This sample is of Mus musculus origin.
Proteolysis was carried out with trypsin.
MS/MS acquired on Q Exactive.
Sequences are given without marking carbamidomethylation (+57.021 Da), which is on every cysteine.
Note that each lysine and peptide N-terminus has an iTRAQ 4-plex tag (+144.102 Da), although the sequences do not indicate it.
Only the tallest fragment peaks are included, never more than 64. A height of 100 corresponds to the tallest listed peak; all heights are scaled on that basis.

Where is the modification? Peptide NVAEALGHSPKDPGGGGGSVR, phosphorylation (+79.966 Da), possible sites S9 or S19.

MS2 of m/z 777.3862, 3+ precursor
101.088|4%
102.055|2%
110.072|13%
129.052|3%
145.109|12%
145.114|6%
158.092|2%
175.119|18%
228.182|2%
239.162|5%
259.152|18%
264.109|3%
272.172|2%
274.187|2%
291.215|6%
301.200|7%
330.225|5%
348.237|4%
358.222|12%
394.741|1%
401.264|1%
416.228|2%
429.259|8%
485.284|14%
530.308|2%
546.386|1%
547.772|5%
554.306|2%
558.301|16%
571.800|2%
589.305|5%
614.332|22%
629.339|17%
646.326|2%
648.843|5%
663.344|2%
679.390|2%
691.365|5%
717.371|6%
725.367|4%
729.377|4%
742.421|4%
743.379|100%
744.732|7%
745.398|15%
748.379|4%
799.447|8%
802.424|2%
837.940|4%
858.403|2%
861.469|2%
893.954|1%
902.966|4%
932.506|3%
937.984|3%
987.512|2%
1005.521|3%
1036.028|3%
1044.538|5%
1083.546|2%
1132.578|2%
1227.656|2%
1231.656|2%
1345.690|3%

y_7 at 589.305, y_12++ at 614.332 and y_9 at 743.379 will fit S9 but will not fit S19. So it is S9: NVAEALGHS[Phospho]PKDPGGGGGSVR.

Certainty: confident, 99%
Assignments:
- immonium E, 102.055
- immonium H, 110.072
- tag ion, 145.109
- y_1-NH3, 158.092
- y_1, 175.119
- b_1, 259.152
- y_2, 274.187
- a_2, 330.225
- b_2, 358.222
- a_3, 401.264
- b_3, 429.259
- internal PKD, 485.284
- a_4, 530.308
- b_4, 558.301
- y_7, 589.305
- y_12++, 614.332
- b_5, 629.339
- y_8, 646.326
- y_13-H3PO4++, 648.843
- y_14-H3PO4++, 717.371
- y_9-H2O, 725.367
- b_6, 742.421
- y_9, 743.379
- prec-H3PO4+++, 744.732
- b_12-H3PO4++, 745.398
- b_7, 799.447
- y_16-H3PO4++, 802.424
- y_17-H3PO4++, 837.940
- y_10, 858.403
- y_19-H3PO4++, 937.984
- y_20-H3PO4++, 987.512
- b_9-H3PO4, 1005.521
- y_12, 1227.656